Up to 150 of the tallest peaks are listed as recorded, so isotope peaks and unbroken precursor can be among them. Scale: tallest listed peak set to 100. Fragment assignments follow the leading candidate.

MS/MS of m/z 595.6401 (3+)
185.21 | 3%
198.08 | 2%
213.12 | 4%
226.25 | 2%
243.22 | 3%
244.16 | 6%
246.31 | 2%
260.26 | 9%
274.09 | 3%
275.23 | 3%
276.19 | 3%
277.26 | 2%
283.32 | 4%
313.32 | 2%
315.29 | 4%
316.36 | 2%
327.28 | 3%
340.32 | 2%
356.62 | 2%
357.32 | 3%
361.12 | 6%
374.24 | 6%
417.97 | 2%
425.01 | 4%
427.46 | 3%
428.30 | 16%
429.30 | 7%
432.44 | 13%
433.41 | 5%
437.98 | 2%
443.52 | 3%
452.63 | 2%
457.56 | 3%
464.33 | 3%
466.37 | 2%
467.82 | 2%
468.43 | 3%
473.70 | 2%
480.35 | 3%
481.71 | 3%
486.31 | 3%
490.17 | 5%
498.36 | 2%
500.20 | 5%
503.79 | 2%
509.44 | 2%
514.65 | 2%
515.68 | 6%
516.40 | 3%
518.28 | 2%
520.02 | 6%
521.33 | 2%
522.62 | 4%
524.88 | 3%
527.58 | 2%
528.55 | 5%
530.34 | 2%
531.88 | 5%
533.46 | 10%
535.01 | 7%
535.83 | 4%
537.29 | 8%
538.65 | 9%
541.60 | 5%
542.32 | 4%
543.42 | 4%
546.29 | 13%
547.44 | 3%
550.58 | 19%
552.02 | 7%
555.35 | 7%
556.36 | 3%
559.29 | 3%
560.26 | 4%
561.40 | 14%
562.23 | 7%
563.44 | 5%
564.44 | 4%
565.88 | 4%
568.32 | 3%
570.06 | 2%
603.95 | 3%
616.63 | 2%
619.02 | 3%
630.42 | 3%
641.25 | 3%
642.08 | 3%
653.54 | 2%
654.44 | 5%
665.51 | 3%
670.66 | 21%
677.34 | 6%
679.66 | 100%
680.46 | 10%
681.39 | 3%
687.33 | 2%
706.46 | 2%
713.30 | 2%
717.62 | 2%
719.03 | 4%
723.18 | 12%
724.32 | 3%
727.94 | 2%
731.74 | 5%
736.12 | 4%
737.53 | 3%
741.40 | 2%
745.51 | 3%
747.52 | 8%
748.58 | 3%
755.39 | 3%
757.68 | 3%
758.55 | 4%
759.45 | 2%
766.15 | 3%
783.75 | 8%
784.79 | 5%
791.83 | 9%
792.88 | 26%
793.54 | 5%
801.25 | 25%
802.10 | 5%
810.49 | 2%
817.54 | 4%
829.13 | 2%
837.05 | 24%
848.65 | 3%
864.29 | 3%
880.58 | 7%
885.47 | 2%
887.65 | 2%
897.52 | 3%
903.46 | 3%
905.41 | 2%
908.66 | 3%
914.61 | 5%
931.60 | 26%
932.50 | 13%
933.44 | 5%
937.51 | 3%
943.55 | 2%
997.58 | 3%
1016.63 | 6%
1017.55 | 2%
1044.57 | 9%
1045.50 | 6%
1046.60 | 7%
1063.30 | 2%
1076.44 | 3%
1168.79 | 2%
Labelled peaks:
y11 2+: 679.66
y13 2+: 801.25
y11-H2O 2+: 670.66
b4: 428.30
y4: 561.40
y3: 432.44
y9 2+: 538.65
y5: 747.52
y4 isotope: 562.23
b8: 880.58
y3 isotope: 433.41
y5 isotope: 748.58
b2: 185.21
b3: 313.32
Matches:
* IAQDPK[+57.0215]GLGTWEAWR (fair)
Observed mass: 1783.898 Da

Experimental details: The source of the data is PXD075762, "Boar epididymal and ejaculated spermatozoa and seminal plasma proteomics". Biological source: Sus scrofa domesticus. Proteins were proteolysed with trypsin. MS/MS on LTQ Orbitrap Velos, fragmentation by CID. Fragment masses are of low resolution, good to about 0.5 m/z.